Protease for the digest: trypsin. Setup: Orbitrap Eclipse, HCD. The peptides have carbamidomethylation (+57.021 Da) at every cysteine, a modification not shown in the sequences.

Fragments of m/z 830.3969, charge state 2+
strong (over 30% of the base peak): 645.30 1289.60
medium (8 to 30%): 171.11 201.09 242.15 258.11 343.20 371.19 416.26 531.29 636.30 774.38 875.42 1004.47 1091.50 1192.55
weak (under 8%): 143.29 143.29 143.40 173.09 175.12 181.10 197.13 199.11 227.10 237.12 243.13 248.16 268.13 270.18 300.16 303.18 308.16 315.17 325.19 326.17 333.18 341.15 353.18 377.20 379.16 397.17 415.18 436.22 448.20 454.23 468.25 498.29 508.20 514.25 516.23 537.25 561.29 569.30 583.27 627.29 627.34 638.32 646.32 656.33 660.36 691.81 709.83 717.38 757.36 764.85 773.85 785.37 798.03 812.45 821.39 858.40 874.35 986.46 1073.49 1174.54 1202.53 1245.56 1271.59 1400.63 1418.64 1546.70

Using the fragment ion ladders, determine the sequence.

The precursor m/z of 830.3969 at charge 2+ translates to a neutral mass of 1658.779 Da.

y series, read from the C-terminus, starting from water plus a proton (19.018):
y1 175.12: +156.10 = R
y2 303.18: +128.06 = Q
y3 416.26: +113.08 = L/I
y4 531.29: +115.03 = D
y5 646.32: +115.03 = D
y6 774.38: +128.06 = Q
y7 875.42: +101.04 = T
y8 1004.47: +129.05 = E
y9 1091.50: +87.03 = S
y10 1192.55: +101.05 = T
y11 1289.60: +97.05 = P
y12 1418.64: +129.04 = E
y? 1546.70: +128.06 = possibly Q, or A + G (order not shown)
Intact peptide (MH+) less the final y ion: 113.09 = L/I

Here is the b series, read from the N-terminus and starting from a proton (1.007):
b2 171.11: +170.10 = possibly A + V, or G + L/I (order not shown)
b3 242.15: +71.04 = A
b4 371.19: +129.04 = E
b5 468.25: +97.06 = P
b6 569.30: +101.05 = T
b7 656.33: +87.03 = S
b8 785.37: +129.04 = E

b 171.11 plus y 1546.70 differs from the neutral mass plus two protons by 57.02 = G

The peptide in the match is LGAEPTSETQDDLQR, at 1658.775 Da by calculation. The ladders do not distinguish L from I.

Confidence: confident, 99%
Interpreted peaks:
b2 171.11
int(AE-CO) 173.09
y1 175.12
int(PT-H2O) 181.10
int(PT) 199.11
int(AE) 201.09
int(EP) 227.10
b3 242.15
int(GAE) 258.11
y2 303.18
a4 343.20
b4-H2O 353.18
b4 371.19
int(EPTS) 415.18
y3 416.26
b5 468.25
int(PTSET) 516.23
y4 531.29
y9-H2O^2 537.25
b6 569.30
y11-H2O^2 636.30
b7-H2O 638.32
y11^2 645.30
y5 646.32
b7 656.33
y12^2 709.83
y14-H2O^2 764.85
y14^2 773.85
y6 774.38
b8 785.37
precursor-H2O^2 821.39
y7-NH3 858.40
y7 875.42
y8-H2O 986.46
y8 1004.47
y9-H2O 1073.49
y9 1091.50
y10-H2O 1174.54
y10 1192.55
y11-H2O 1271.59
y11 1289.60
y12-H2O 1400.63
y12 1418.64
y14 1546.70